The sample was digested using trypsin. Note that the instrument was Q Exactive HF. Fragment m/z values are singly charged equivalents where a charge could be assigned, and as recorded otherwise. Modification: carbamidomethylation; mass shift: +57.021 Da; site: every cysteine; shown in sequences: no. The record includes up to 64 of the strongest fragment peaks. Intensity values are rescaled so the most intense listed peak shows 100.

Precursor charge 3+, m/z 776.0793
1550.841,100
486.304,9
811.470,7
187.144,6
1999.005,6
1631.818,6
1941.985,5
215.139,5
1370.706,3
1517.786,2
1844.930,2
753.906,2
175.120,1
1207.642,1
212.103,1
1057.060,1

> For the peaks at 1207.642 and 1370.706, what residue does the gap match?
Subtraction gives 163.064, which matches the residue mass of tyrosine (Y) (163.063).

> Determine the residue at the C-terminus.
The residue is arginine (R).

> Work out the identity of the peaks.
- 175.120: y1
- 187.144: a2
- 215.139: b2
- 486.304: y4
- 811.470: y7
- 1207.642: y11
- 1370.706: y12
- 1517.786: y13
- 1631.818: y14
- 1844.930: y16
- 1941.985: y17
- 1999.005: y18

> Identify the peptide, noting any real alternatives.
TLIGPNVNFYSATHPIDPITR (99%)